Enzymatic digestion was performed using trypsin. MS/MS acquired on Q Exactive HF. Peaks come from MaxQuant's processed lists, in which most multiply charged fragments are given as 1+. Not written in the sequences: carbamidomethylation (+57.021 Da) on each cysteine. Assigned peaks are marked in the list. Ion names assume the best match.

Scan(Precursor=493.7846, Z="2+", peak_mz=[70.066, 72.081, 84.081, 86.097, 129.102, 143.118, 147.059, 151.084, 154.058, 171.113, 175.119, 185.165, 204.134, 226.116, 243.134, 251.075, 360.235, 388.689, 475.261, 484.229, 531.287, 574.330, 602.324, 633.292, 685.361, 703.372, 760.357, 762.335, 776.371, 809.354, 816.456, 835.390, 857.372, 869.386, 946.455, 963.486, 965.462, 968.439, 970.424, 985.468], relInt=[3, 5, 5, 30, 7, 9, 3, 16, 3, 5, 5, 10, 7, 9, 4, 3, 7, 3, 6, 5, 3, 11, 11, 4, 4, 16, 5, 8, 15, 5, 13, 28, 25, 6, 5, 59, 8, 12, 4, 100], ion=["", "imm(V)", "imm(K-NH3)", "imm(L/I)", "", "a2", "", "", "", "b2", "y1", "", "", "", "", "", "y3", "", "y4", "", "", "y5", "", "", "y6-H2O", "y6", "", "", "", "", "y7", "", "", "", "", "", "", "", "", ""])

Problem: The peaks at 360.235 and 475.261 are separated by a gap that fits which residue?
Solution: Observed 115.026, residue mass 115.027, matched to aspartate (D).

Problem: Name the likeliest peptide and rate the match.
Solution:
1. GLLEVDGKR (prob. 99%)